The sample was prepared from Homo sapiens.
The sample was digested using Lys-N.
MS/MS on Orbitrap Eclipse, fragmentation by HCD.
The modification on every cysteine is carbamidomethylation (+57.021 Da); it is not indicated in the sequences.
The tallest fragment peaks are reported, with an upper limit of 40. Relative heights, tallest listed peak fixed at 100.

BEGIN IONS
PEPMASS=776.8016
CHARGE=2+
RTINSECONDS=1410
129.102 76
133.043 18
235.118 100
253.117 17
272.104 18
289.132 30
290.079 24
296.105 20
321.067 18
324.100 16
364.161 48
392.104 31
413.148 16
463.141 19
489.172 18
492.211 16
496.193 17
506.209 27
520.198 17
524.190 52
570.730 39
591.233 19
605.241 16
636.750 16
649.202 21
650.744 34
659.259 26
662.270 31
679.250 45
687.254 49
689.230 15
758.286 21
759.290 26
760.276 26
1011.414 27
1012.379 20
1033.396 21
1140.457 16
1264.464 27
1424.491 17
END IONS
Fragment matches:
253.117 → y2
413.148 → y3
679.250 → y5
1033.396 → y9
1264.464 → y11
1424.491 → y12
289.132 → b2
520.198 → b4
591.233 → b5
662.270 → b6
1011.414 → b9
506.209 → b9++
1140.457 → b10
570.730 → b10++
650.744 → b11++
758.286 → y6-H2O
272.104 → b2-NH3
759.290 → b7-H2O
760.276 → b7-NH3
235.118 → int. PH
290.079 → int. EC
296.105 → int. CY-CO
321.067 → int. CC
324.100 → int. CY
364.161 → int. PHE
392.104 → int. CCA
463.141 → int. CCAA
524.190 → int. PHEC
687.254 → int. PHECY
133.043 → imm C(cam)
Ranking:
- KCCAAADPHECYA [secure]
Precursor error: -1.2 ppm
Explained intensity: 78%
Bonds covered: 9 of 12
From protein: Albumin (ALB, P02768)
Species: Homo sapiens
Measured neutral mass: 1551.589 Da